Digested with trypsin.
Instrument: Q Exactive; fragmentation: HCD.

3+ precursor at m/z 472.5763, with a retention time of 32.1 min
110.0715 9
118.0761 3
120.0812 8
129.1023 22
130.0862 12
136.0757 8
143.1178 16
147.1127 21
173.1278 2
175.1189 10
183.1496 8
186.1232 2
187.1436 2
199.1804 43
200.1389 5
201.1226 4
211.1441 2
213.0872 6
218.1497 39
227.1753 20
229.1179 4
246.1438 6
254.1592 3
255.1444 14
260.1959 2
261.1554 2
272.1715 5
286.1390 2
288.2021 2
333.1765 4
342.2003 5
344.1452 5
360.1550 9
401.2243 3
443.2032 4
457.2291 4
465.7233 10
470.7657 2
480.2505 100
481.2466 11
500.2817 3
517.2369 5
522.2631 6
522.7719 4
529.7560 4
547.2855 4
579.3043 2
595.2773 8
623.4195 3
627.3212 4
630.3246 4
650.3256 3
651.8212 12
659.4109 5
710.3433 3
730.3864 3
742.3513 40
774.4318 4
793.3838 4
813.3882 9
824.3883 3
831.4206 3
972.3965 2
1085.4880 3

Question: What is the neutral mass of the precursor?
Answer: 1414.707 Da, which is the difference m/z − 1.00728 multiplied by 3.

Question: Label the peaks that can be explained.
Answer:
y8++ 480.2505
a2 199.1804
internal PRFPED 742.3513
y2 218.1497
y1-H2O 129.1023
y1 147.1127
b2 227.1753
y1-NH3 130.0862
y11++ 651.8212
y10++ 595.2773
immonium F 120.0812
internal DP 213.0872
y2-H2O 200.1389
internal LDD 344.1452
b3 342.2003
b4 457.2291
y3 333.1765
internal LD 229.1179
y2-NH3 201.1226
internal PRFPE 627.3212
internal PR 254.1592

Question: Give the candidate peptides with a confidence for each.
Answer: LLDDPRFPEDAK
Match confidence: 99%
Next best: none close